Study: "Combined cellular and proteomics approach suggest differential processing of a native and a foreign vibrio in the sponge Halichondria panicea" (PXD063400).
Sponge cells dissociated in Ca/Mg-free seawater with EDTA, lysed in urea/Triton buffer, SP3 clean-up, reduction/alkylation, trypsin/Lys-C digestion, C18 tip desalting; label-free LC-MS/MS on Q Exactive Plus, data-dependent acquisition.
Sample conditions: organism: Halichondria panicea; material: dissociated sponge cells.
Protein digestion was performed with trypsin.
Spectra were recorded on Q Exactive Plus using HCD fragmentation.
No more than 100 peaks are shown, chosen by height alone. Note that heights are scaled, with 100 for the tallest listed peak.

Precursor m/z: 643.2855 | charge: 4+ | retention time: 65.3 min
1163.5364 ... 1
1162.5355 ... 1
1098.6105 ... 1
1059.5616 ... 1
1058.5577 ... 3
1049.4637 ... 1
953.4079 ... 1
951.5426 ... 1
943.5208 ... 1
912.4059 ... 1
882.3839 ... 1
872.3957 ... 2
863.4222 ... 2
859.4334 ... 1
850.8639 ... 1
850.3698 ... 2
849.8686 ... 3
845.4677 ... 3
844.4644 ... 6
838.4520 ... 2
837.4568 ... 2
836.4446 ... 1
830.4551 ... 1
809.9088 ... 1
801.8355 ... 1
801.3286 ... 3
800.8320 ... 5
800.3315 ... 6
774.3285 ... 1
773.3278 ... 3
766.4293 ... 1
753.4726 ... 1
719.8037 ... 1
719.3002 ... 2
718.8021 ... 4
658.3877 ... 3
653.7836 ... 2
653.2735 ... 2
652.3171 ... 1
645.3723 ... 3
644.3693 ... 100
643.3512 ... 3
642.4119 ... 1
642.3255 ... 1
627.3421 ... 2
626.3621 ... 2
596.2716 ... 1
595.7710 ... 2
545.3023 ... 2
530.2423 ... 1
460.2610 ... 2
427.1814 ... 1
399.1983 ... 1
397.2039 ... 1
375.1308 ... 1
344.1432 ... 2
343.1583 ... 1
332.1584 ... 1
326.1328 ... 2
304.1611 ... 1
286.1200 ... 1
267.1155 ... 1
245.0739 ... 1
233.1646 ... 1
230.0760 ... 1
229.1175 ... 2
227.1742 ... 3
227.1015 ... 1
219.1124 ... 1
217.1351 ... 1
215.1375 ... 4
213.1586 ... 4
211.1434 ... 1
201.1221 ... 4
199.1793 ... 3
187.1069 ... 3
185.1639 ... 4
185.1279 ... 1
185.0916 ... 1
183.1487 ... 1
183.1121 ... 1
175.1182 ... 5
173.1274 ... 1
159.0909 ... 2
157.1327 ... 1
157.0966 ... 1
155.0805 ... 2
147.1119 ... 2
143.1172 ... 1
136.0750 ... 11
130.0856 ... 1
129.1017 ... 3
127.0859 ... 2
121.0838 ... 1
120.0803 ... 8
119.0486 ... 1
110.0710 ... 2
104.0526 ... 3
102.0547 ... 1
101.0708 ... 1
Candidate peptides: {"GPMLMQDVVYMDEMAHFDRER": "very strong"}
Mods: none | Molecular formula: C109H168N30O34S4 | Explained intensity: 28% | Cleavages seen: 13 of 20 | Precursor neutral mass: 2569.113 Da | Order taken from the database: G1-P2, Q6-D7, E13-D18
Ions assigned:
m/z 136.0750: Y immonium
m/z 120.0803: F immonium
m/z 800.3315: y12(2+)
m/z 800.8320: y12(2+) iso1
m/z 175.1182: y1
m/z 718.8021: y11(2+)
m/z 104.0526: M immonium
m/z 849.8686: y13(2+)
m/z 773.3278: b7
m/z 801.3286: y12(2+) iso2
m/z 653.2735: y10(2+)
m/z 595.7710: y9(2+)
m/z 850.3698: y13(2+) iso1
m/z 155.0805: b2
m/z 719.3002: y11(2+) iso1
m/z 460.2610: y3
m/z 127.0859: a2
m/z 872.3957: b8
m/z 110.0710: H immonium
m/z 596.2716: y9(2+) iso1
m/z 102.0547: E immonium
m/z 801.8355: y12(2+) iso3
m/z 343.1583: internal QDV
m/z 719.8037: y11(2+) iso2
m/z 101.0708: Q immonium
m/z 850.8639: y13(2+) iso2
m/z 304.1611: y2
m/z 399.1983: b4
m/z 286.1200: b3
m/z 530.2423: b5
m/z 375.1308: internal MQD
m/z 121.0838: F immonium iso1
m/z 774.3285: b7 iso1